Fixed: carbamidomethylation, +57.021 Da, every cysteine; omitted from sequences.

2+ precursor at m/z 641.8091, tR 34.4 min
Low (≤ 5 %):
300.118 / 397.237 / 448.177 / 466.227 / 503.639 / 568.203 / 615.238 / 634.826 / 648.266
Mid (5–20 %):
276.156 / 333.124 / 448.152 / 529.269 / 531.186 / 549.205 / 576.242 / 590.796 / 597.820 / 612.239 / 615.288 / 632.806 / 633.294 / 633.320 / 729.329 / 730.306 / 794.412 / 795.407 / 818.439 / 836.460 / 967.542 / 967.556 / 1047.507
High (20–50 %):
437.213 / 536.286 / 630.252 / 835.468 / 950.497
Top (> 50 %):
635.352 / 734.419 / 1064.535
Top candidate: SMNDTVVVFDR, probability 0.99
Modified residues: none | Molecular formula: C54H87N15O19S | Mass error: +1.0 ppm | Share of listed intensity explained: 77% | Backbone bonds with an ion: 7 of 10 | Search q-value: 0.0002 | Source protein: Protein-export membrane protein SecF (secF, A0A0H3C9F6) | Position in protein: 212-222 | Cleavage: one end was not made by the enzyme | Stretches of unproven order: S1-M2, F9-R11
Peak annotations:
437.21 → y3
536.29 → y4
635.35 → y5
734.42 → y6
835.47 → y7
950.50 → y8
1064.54 → y9
333.12 → b3
448.15 → b4
549.21 → b5
648.27 → b6
818.44 → y7-NH3
1047.51 → y9-NH3
531.19 → b5-H2O
630.25 → b6-H2O
729.33 → b7-H2O
730.31 → b7-NH3
632.81 → precursor-H2O^2+
633.29 → precursor-NH3^2+

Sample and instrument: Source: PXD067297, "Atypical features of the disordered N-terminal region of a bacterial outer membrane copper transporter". The sample was obtained from Caulobacter vibrioides NA1000. Recorded for this sample: strain: NA1000; medium: PYE. The proteins had been digested by trypsin. Source instrument: timsTOF Pro.